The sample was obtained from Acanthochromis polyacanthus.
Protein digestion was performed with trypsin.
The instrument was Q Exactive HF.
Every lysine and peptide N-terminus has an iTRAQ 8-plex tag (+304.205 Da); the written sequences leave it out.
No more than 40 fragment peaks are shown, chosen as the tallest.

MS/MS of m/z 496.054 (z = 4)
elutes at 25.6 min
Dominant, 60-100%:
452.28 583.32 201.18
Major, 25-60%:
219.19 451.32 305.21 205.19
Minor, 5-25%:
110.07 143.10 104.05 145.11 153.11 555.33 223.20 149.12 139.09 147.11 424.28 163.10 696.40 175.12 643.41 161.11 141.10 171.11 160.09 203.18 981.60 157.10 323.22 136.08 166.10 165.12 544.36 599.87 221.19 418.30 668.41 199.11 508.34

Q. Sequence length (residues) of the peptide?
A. 9 residues.

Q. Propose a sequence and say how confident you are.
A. FMLPTGFKK
Estimated probability: 99%

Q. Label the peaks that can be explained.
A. b1 = 452.28, b2 = 583.32, y1 = 451.32, tag ion = 305.21, Imm-M = 104.05, a2 = 555.33, a1 = 424.28, b3 = 696.40, y6²⁺ = 643.41, y4²⁺ = 544.36, a3 = 668.41

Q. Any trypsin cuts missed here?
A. 1 in total, after K8.

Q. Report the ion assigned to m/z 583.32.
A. Identity of m/z 583.32: b2 - the first 2 residues (FM), charge 1+.

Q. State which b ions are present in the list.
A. b1, b2 and b3.

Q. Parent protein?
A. 60S ribosomal protein L32 (A0A3Q1G927), residues 68 to 76.